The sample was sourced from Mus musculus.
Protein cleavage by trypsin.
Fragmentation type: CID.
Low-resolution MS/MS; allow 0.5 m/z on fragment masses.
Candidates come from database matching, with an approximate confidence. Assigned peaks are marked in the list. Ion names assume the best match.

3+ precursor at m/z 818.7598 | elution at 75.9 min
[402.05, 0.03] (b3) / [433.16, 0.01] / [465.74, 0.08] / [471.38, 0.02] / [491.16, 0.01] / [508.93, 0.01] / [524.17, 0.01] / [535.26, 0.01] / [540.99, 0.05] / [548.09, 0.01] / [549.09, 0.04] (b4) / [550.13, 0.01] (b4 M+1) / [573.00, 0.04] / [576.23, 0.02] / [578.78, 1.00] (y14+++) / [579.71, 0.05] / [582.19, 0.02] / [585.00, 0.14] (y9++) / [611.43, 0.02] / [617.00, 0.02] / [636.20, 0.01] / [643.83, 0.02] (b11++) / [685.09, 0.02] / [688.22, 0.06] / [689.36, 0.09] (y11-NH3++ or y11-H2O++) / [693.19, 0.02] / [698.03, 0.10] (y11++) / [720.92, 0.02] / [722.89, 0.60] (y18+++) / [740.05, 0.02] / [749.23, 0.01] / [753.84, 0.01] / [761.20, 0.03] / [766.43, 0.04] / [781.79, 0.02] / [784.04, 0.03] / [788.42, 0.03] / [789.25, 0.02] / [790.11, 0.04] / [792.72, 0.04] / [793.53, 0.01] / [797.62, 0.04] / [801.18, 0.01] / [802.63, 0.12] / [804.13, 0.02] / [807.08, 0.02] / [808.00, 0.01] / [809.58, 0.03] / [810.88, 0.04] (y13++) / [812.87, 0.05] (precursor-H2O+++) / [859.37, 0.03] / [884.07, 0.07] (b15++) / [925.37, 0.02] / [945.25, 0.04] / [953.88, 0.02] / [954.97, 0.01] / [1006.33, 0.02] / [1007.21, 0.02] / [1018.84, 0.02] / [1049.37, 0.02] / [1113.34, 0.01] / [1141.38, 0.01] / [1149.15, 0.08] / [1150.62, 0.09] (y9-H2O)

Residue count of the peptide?
It has 20 residues.

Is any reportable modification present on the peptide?
Yes. Modification list: acetylation on the N-terminus and a TMT 6/10/11-plex tag on K20.

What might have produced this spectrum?
  (ac)-MDLFGDLPEPERAPRPSAGK(tmt)	0.99

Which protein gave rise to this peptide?
Integrin-linked kinase-associated serine/threonine phosphatase 2C (Ilkap, Q8R0F6), residues 1 to 20.

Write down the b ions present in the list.
b3, b4, b11 and b15.

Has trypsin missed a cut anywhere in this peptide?
1; cleavage was missed after R12.